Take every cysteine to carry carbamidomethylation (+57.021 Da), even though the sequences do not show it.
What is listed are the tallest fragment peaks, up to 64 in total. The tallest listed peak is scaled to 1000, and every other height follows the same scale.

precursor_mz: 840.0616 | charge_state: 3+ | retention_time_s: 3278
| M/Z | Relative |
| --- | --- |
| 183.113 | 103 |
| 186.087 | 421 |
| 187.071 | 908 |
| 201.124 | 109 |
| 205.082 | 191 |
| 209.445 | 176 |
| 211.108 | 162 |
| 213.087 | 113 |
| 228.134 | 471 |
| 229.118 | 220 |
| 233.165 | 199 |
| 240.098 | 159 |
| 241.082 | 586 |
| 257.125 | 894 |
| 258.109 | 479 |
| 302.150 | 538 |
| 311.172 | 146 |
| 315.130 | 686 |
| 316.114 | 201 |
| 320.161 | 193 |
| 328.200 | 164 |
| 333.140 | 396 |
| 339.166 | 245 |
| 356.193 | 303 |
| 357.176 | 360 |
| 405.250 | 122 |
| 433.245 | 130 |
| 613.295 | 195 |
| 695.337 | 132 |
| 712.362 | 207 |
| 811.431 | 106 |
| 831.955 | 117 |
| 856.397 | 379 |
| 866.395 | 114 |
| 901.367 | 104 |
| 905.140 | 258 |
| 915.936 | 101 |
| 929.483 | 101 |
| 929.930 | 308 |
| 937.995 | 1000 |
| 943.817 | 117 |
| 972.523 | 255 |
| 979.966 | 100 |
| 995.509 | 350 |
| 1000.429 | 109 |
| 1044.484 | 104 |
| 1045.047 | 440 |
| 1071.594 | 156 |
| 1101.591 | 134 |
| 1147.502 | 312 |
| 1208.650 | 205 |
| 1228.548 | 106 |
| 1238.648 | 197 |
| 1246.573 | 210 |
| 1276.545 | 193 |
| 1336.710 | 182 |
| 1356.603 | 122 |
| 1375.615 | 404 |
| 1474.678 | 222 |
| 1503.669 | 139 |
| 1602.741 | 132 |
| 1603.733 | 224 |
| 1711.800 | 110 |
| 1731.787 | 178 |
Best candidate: ANAVQEVVEAARGGDDEFVEVQEG
Match confidence: highly likely, 90%
Calculated monoisotopic mass: 2517.1619 Da; Precursor error: +0.4 ppm; Explained intensity: 40%; Bonds covered: 11 of 23; Precursor neutral mass: 2517.163 Da
Fragment matches:
m/z 187.071: y2-H2O
m/z 257.125: b3
m/z 315.130: y3-H2O
m/z 186.087: b2
m/z 333.140: y3
m/z 856.397: b17++
m/z 357.176: int VQE
m/z 929.930: b18++
m/z 356.193: b4
m/z 339.166: b4-NH3
m/z 712.362: b7
m/z 316.114: y3-NH3
m/z 1238.648: b12
m/z 613.295: b6
m/z 205.082: y2
m/z 328.200: a4
m/z 240.098: b3-NH3
m/z 695.337: b7-NH3
m/z 1711.800: b17
m/z 811.431: b8

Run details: Origin (species): Cupriavidus necator H16. The sample: strain: H16 (DSM 428); genome: GCA_000009285.2; material: whole cells; setting: chemostat steady state; medium: minimal medium, ammonium limitation (fructose carbon source); dilution rate: 0.20 per hour. Enzymatic digestion was performed using trypsin. Acquired on Q Exactive HF with HCD.